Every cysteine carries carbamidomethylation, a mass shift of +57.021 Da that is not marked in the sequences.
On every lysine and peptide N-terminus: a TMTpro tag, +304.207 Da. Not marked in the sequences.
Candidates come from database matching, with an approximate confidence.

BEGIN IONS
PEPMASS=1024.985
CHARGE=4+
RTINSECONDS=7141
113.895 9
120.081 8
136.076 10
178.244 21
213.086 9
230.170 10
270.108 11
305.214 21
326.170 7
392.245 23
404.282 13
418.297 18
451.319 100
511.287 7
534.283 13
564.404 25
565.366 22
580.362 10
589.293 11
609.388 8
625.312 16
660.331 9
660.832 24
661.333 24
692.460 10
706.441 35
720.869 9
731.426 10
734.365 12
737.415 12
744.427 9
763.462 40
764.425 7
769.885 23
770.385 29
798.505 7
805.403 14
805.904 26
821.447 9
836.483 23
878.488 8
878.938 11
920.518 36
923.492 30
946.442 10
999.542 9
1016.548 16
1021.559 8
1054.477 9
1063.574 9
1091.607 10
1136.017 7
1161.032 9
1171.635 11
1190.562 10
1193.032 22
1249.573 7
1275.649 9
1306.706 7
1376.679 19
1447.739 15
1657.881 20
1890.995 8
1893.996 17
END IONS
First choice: LFPNSLDQTDM[+15.9949]HGDSEYNIM[+15.9949]FGPDICGPGTK
Confidence: high, 90%
Not ruled out: none
Mods: oxidation on M11 and oxidation on M20 | Share of listed intensity explained: 38% | Bonds covered: 14 of 30 | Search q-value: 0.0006 | Neutral mass: 4095.911 Da | Residues the ladder does not order: P3-D7, Q8-G13, S15-E16, M20-I25, G29-T30
Explained peaks:
immonium F 120.081
immonium Y 136.076
int GPD 270.108
cleaved tag 305.214
int PDI 326.170
b1 418.297
y1 451.319
b2 565.366
y3 609.388
y4 706.441
y5 763.462
y6 923.492
b14++ 946.442
b16++ 1054.477
b7 1091.607
b17++ 1136.017
y18++ 1161.032
b18++ 1193.032
b19++ 1249.573

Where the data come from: Origin (species): Homo sapiens. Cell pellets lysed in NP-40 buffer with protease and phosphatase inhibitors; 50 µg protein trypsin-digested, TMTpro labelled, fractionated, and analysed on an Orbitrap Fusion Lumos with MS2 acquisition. The sample: strain: GSC456; material: glioblastoma stem cells; health: glioblastoma; fraction: 04. The digest was prepared with trypsin. Instrument = Orbitrap Fusion Lumos; fragmentation = HCD.